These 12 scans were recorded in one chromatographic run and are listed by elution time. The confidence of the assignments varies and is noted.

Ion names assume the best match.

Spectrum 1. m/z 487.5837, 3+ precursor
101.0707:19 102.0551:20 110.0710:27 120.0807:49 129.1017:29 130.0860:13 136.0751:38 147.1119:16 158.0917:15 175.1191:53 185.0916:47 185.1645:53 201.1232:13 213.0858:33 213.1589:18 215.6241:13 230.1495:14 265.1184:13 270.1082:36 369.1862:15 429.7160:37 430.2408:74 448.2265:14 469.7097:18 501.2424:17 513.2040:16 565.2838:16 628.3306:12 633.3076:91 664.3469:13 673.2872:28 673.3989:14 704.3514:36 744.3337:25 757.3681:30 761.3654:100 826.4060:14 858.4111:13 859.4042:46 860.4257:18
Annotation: 175.1191 [y1], 430.2408 [y4], 215.6241 [y4^2], 628.3306 [b6], 158.0917 [y1-NH3], 102.0551 [immonium E]
Best match: LRAEGTEC(cam)LPASR isolated at M+1
Conf.: 50%

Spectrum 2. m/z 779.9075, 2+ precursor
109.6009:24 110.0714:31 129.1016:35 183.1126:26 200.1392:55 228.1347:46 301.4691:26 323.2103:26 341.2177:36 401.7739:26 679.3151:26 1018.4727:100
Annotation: 679.3151 [y7], 1018.4727 [y11], 228.1347 [b2], 341.2177 [b3], 129.1016 [y1-H2O], 323.2103 [b3-H2O], 200.1392 [a2]
Best match: QVLVTPGNAGTASSEK
Conf.: 90%
Modifications: none

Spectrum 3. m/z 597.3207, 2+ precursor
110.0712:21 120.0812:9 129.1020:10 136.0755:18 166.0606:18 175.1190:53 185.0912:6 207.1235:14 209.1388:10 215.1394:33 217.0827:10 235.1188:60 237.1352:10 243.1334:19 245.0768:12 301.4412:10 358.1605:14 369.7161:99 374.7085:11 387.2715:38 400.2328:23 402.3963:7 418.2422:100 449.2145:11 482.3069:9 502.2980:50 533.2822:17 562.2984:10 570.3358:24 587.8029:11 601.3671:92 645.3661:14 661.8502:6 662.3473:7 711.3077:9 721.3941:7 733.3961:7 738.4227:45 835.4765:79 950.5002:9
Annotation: 175.1190 [y1], 387.2715 [y3], 502.2980 [y4], 601.3671 [y5], 738.4227 [y6], 369.7161 [y6^2], 835.4765 [y7], 418.2422 [y7^2], 950.5002 [y8], 243.1334 [b2], 358.1605 [b3], 721.3941 [y6-NH3], 215.1394 [a2], 207.1235 [internal-PH-CO], 209.1388 [internal-HV-CO], 217.0827 [internal-ED-CO], 235.1188 [internal-PH], 237.1352 [internal-HV], 245.0768 [internal-ED], 449.2145 [internal-DPHV], 562.2984 [internal-PHVDI], 110.0712 [immonium H]
Best match: LEDPHVDIVR isolated at M+1
Conf.: 99%
Modifications: none

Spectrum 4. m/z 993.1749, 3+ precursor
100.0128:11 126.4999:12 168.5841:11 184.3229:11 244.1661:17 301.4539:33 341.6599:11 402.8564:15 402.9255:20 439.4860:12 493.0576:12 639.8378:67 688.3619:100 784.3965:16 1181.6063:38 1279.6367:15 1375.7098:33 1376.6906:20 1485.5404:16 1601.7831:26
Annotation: 244.1661 [y2], 1181.6063 [y13], 639.8378 [y14^2], 1375.7098 [y15], 688.3619 [y15^2], 1376.6906 [b14], 1601.7831 [b17]
Best match: ALQRPGAPAAQAEN(deam)GPAPPPAGATPAATEAPK isolated at M+1
Conf.: 55%

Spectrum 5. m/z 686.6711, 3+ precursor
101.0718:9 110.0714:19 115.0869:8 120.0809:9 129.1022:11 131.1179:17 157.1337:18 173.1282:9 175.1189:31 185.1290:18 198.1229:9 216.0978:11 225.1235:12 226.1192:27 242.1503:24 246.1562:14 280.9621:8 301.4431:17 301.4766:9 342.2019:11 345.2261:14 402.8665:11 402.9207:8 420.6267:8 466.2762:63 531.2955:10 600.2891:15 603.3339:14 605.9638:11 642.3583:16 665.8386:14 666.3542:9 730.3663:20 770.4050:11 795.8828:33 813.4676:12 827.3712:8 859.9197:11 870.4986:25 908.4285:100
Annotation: 175.1189 [y1], 246.1562 [y2], 531.2955 [y4], 665.8386 [y12^2], 730.3663 [y13^2], 795.8828 [y14^2], 859.9197 [y15^2], 908.4285 [y16^2], 605.9638 [y16^3], 242.1503 [b2], 600.2891 [y11-H2O^2], 225.1235 [b2-NH3], 198.1229 [internal-QP-CO], 226.1192 [internal-QP], 101.0718 [immonium Q]
Best match: IQPQMELLEQGSGDREAR isolated at M+1
Conf.: 90%
Modifications: none

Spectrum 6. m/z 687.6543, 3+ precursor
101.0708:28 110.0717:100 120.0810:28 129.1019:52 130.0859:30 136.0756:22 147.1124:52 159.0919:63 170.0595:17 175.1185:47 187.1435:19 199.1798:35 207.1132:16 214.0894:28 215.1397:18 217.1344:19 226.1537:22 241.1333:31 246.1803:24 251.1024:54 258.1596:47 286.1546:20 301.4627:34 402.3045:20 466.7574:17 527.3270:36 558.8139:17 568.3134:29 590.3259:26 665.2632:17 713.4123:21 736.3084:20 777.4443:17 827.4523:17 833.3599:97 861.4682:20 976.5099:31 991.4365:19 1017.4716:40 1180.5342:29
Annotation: 175.1185 [y1], 665.2632 [y5], 736.3084 [y6], 833.3599 [y7], 1017.4716 [y9], 1180.5342 [y10], 286.1546 [b2], 258.1596 [a2], 101.0708 [immonium Q], 110.0717 [immonium H], 136.0756 [immonium Y], 159.0919 [immonium W]
Best match: WVC(cam)SPLHYALPASC(cam)QDR isolated at M+1
Conf.: 90%
Modifications: carbamidomethylation on C3 and carbamidomethylation on C14

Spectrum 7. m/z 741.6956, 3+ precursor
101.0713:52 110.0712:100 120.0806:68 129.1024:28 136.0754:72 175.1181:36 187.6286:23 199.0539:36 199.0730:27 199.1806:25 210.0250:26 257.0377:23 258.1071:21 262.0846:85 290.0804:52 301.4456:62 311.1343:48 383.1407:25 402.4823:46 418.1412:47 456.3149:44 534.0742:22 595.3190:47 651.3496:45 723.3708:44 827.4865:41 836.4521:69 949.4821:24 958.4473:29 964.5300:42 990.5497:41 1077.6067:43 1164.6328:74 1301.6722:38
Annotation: 175.1181 [y1], 595.3190 [y5], 723.3708 [y6], 836.4521 [y7], 964.5300 [y8], 1077.6067 [y9], 1164.6328 [y10], 1301.6722 [y11], 651.3496 [y11^2], 290.0804 [b2], 418.1412 [b3], 262.0846 [a2], 258.1071 [internal-EQ], 101.0713 [immonium Q], 110.0712 [immonium H], 120.0806 [immonium F]
Best match: C(cam)EQFVEQHSLQLQSFVSR isolated at M+1
Conf.: 99%
Modifications: carbamidomethylation on C1; Protein match: Pulmonary surfactant-associated protein B (SFTPB, A0A4X1W031); Protein's organism: Sus scrofa

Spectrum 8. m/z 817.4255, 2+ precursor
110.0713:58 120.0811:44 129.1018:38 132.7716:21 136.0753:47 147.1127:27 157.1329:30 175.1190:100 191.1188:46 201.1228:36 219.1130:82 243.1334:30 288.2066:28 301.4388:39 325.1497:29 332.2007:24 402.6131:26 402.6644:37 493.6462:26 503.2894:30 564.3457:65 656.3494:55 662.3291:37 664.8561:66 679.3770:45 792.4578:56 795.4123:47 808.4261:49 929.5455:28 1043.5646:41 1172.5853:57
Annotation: 175.1190 [y1], 288.2066 [y2], 564.3457 [y4], 679.3770 [y5], 792.4578 [y6], 1043.5646 [y8], 1172.5853 [y9], 219.1130 [b2], 332.2007 [b3], 191.1188 [a2], 243.1334 [internal-LE], 110.0713 [immonium H], 120.0811 [immonium F], 136.0753 [immonium Y]
Best match: AFLEENHLDYIIR isolated at M+1
Conf.: 99%
Modifications: none

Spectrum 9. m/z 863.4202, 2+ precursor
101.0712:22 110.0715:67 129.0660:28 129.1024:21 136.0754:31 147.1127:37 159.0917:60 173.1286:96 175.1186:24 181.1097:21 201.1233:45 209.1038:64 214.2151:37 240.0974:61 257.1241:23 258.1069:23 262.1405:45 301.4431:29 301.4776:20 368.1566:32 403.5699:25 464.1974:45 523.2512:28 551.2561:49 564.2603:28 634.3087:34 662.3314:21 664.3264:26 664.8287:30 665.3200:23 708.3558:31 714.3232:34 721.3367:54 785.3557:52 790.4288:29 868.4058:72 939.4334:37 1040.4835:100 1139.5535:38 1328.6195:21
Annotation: 147.1127 [y1], 262.1405 [y2], 464.1974 [y4], 634.3087 [y6], 721.3367 [y7], 868.4058 [y8], 939.4334 [y9], 1040.4835 [y10], 1139.5535 [y11], 201.1233 [b2], 129.1024 [y1-H2O], 173.1286 [a2], 101.0712 [immonium Q]
Best match: SIEQQVTAFSGLSDDK isolated at M+1
Conf.: 98%
Modifications: none

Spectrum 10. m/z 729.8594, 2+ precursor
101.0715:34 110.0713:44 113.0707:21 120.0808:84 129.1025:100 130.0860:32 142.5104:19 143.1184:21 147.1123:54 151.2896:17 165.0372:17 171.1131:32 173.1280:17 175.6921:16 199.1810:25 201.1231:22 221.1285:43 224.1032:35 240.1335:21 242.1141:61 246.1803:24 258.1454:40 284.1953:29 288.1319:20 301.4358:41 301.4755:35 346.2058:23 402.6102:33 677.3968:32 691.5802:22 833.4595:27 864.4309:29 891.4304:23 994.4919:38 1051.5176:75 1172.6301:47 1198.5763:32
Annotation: 147.1123 [y1], 246.1803 [y2], 677.3968 [y6], 994.4919 [y9], 1051.5176 [y10], 1198.5763 [y11], 129.1025 [y1-H2O], 130.0860 [y1-NH3], 242.1141 [b3-H2O], 120.0808 [immonium F]
Best match: ASTFGGEMGFNLVK isolated at M+1
Conf.: 90%
Modifications: none

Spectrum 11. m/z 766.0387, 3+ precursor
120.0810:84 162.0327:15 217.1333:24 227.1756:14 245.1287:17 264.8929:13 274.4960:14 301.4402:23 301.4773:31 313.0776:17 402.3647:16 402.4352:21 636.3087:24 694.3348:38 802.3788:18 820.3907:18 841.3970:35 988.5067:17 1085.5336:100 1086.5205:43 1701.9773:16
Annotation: 694.3348 [y5], 841.3970 [y6], 1085.5336 [y8], 636.3087 [b6], 820.3907 [b8], 802.3788 [b8-H2O], 217.1333 [internal-PF-CO], 245.1287 [internal-PF], 120.0810 [immonium F]
Best match: IQHADAPSFATAPFFYMPQR isolated at M+1
Conf.: 90%
Modifications: none

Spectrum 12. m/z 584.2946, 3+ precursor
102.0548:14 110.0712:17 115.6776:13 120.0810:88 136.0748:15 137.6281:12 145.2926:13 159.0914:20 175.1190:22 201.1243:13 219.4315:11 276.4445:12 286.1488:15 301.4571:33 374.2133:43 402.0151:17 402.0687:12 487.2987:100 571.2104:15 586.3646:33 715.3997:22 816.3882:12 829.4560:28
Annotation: 175.1190 [y1], 374.2133 [y3], 487.2987 [y4], 586.3646 [y5], 715.3997 [y6], 829.4560 [y7], 286.1488 [y2-NH3], 571.2104 [b5-H2O], 102.0548 [immonium E], 120.0810 [immonium F], 159.0914 [immonium W]
Best match: WGTDELAFNEVLAQR isolated at M+2
Conf.: 90%
Modifications: none

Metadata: Species of origin: Sus scrofa domesticus. Protein digestion was performed with trypsin. MS/MS on Q Exactive HF, fragmentation by HCD.